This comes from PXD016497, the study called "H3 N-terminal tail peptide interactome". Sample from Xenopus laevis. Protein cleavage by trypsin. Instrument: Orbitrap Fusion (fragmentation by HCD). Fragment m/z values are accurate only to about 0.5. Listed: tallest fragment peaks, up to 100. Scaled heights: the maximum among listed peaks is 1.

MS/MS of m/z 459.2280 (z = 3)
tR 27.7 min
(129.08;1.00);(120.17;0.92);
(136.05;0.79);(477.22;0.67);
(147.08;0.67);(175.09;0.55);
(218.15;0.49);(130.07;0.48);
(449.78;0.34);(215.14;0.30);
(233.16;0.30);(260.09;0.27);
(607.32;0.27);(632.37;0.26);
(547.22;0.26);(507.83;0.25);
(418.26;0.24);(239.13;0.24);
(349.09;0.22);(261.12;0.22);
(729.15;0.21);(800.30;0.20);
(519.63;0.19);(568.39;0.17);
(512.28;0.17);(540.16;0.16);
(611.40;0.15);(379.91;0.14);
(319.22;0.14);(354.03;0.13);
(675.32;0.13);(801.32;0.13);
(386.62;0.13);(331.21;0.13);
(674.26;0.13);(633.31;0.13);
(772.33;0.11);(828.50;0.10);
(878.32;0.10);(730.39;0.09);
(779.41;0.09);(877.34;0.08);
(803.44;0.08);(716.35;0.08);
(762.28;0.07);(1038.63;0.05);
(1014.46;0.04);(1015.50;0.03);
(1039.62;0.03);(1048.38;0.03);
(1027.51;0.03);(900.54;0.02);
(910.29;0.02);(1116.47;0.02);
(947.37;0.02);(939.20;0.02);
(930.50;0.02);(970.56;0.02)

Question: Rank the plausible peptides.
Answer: FLTHDDAVGAMAK, almost certain

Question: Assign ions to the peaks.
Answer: 120.17 immonium F | 129.08 y1-H2O | 147.08 y1 | 175.09 y3^2 | 218.15 y2 | 233.16 a2 | 239.13 y5^2 | 331.21 y3-H2O | 349.09 y3 | 477.22 y5 | 507.83 y10^2 | 729.15 b6 | 762.28 y8 | 800.30 b7 | 801.32 b7 iso1 | 877.34 y9 | 1014.46 y10 | 1027.51 b10

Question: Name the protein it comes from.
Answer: G-rich sequence factor 1 isoform X1 (grsf1.L, A0A8J1LUL8), residues 463 to 475; it is shared, with other genes numbering 1.

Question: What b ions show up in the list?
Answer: b6, b7 and b10.

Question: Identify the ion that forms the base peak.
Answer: m/z 129.08, ion y1-H2O, the last residue (K), charge 1+ after loss of water.

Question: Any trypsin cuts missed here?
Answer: Missed cleavages: none.